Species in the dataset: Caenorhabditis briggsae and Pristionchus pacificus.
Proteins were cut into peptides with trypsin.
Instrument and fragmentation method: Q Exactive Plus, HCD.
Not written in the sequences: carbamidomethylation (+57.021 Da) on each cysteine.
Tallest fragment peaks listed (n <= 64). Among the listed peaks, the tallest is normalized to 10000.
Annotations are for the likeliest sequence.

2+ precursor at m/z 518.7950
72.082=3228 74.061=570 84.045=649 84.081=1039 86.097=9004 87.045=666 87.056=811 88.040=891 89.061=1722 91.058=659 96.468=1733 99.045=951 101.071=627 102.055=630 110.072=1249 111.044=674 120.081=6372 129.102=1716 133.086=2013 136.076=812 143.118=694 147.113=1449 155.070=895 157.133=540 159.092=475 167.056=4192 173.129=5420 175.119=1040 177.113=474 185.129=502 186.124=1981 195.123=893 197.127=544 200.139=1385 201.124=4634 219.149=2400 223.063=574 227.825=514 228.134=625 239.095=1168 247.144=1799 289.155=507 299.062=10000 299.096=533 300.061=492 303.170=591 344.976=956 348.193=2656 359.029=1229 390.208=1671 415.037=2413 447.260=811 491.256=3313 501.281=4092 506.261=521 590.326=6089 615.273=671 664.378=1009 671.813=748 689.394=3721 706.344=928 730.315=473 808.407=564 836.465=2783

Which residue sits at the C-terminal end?
R (arginine).

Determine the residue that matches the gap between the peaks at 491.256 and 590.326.
Observed difference: 99.070. Matching residue: valine (V). Residue mass: 99.068.

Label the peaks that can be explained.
[(72.082, "imm(V)"), (74.061, "imm(T)"), (86.097, "imm(L/I)"), (120.081, "imm(F)"), (173.129, "a2"), (175.119, "y1"), (201.124, "b2"), (219.149, "int. FV-CO"), (247.144, "int. FV"), (348.193, "b3"), (390.208, "y4"), (447.260, "b4"), (491.256, "y5"), (590.326, "y6"), (689.394, "y7"), (836.465, "y8")]

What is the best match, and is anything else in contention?
SLFVVTGASR (0.99)

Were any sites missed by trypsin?
None.

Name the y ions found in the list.
y1, y4, y5, y6, y7 and y8.

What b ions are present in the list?
b2, b3 and b4.